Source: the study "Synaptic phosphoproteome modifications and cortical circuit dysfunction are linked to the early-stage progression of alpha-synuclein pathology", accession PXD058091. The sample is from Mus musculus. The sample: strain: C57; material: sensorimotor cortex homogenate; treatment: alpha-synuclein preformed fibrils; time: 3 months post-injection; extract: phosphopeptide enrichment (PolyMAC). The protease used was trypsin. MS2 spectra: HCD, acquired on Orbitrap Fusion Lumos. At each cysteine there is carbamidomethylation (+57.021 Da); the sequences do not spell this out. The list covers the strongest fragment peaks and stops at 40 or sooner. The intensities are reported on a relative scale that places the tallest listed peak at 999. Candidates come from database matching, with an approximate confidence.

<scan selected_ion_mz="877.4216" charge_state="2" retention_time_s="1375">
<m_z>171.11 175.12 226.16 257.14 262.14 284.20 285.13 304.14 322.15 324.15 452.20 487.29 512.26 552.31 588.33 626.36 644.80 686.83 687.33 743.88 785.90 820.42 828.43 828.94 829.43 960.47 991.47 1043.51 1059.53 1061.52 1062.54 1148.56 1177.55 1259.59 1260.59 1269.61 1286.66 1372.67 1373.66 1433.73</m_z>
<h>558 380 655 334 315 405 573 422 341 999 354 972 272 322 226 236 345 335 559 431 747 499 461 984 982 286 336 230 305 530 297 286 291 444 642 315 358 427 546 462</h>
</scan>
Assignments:
mz,ion
1061.52,y8
171.11,b2 +VA
284.20,b3 +I
1043.51,y8-H2O
1259.59,y10-H3PO4
1372.67,y11-H3PO4
686.83,y11-H3PO4^2
828.43,prec-H3PO4^2
687.33,y11-H3PO4^2 isotope
1260.59,y10-H3PO4 isotope
1373.66,y11-H3PO4 isotope
Sequence: VAILT[+79.9663]DDEEEQKRK
Probability: 0.90
Modifications: phosphorylation on T5; Elemental formula: C70H121N20O30P; Precursor mass error: -0.5 ppm; Cleavages seen: 3 of 13; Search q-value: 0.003; Protein's organism: Mus musculus; Residues whose order the peaks leave open: V1-A2, L4-D6, D7-K14
Probable co-eluting peptide: SPHFQVVNEETPKDK, charge 2, m/z 877.94; its peaks: y2 262.14, b3 322.15, y4 487.29, y5 588.33, y8 960.47, y9 1059.53, y11 1286.66, y12 1433.73